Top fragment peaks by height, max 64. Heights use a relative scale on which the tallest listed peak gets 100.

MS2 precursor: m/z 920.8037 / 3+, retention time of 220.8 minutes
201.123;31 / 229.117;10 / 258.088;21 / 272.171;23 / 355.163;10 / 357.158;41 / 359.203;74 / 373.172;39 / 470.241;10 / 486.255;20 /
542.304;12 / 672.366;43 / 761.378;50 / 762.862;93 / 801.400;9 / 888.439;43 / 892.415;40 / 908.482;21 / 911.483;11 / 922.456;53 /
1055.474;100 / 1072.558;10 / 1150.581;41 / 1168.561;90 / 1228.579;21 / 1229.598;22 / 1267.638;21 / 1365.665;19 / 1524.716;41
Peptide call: DISGLPLDIDVSGISQGGQSSYVLSPR
Confidence in the match: 0.90
PTMs: none
Chemical formula: C119H194N32O43
Calculated mass: 2759.3978 Da
Share of listed intensity explained: 28%
Protein's organism: Pseudomonas putida
Residues whose order the peaks leave open: D1-I2, S3-G4, P6-I14, S15-Q16, G17-Q19, S20-L24, P26-R27
Annotation: 201.123 is a2; 229.117 is b2; 272.171 is y2; 355.163 is b4-18; 359.203 is y3; 373.172 is b4; 486.255 is b5; 908.482 is y8; 1150.581 is y11; 1365.665 is y13

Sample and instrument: The sample was prepared from Pseudomonas putida KT2440. Sample conditions: strain: PaW85 (KT2440 isogenic); material: whole cells; genotype: wild type; medium: M9 glucose + casamino acids; time: mid-log phase. Proteins were digested with trypsin. Instrument for these spectra: LTQ Orbitrap XL.